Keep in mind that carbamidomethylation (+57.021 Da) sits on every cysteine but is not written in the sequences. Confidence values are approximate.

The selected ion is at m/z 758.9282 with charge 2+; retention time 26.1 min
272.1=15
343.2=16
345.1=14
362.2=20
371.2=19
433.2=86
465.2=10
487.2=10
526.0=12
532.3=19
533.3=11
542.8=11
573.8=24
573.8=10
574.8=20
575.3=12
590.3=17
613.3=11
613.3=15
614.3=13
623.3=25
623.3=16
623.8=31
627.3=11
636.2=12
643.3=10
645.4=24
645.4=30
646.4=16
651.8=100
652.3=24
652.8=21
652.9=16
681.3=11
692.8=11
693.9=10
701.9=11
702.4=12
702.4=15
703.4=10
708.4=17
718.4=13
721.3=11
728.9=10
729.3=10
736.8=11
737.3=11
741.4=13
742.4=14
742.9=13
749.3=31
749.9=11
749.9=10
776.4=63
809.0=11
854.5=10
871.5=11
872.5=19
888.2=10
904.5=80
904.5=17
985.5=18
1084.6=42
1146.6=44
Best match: TLGVK[GG]QMIVATNK 99%
PTMs: a diglycine remnant of ubiquitin on K5; Formula: C65H117N19O20S; Cleavage: one end was not made by the enzyme; Stretches of unproven order: T11-K13
Ions assigned: 362.2 is y3 +TNK, 433.2 is y4 +A, 532.3 is y5 +V, 645.4 is y6 +I, 776.4 is y7 +M, 904.5 is y8 +Q, 1146.6 is y9 +K[GG], 573.8 is y9++, 623.8 is y10++ +V, 651.8 is y11++ +G, 708.4 is y12++ +L, 272.1 is b3 +TLG, 371.2 is b4 +V, 613.3 is b5 +K[GG], 741.4 is b6 +Q, 872.5 is b7 +M, 985.5 is b8 +I, 1084.6 is b9 +V, 345.1 is y3-NH3, 627.3 is y6-H2O, 854.5 is b7-H2O, 343.2 is a4, 749.9 is parent-H2O++, 646.4 is y6 13C

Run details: This one is from Euglena gracilis. The enzyme used for digestion was trypsin. Fragment m/z values are accurate only to about 0.5.